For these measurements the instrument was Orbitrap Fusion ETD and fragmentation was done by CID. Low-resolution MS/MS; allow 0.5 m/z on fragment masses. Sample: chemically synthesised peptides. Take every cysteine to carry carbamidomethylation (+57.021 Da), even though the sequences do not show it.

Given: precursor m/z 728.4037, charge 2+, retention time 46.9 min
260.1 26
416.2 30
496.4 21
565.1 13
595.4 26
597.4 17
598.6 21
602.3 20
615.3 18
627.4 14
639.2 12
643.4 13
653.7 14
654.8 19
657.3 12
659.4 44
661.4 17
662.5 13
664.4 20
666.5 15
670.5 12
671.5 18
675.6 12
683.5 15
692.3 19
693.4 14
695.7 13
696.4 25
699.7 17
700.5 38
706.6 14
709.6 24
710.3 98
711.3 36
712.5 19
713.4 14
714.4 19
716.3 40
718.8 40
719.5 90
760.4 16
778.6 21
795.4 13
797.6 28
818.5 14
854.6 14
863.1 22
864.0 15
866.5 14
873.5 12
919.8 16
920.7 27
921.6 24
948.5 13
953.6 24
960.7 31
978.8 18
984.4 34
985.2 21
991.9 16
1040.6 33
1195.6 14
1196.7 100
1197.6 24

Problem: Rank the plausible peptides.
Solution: GDVVIVLTGWRPGS, probability 99%

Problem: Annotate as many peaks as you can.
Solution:
1196.7  b11+
719.5  precursor-H2O++
659.4  y6+
1040.6  b10+
416.2  y4+
797.6  b8+
260.1  y3+
696.4  b7+
1197.6  b11+ isotope
602.3  y5+
760.4  y7+
854.6  b9+
873.5  y8+

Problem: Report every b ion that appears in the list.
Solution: b7, b8, b9, b10 and b11.

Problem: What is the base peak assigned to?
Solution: m/z 1196.7 is due to b11+, that is, the first 11 residues (GDVVIVLTGWR), charge 1+.

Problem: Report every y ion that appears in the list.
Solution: y3, y4, y5, y6, y7 and y8.

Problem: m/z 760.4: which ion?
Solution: The signal at m/z 760.4 is annotated y7+: the last 7 residues (TGWRPGS), charge 1+.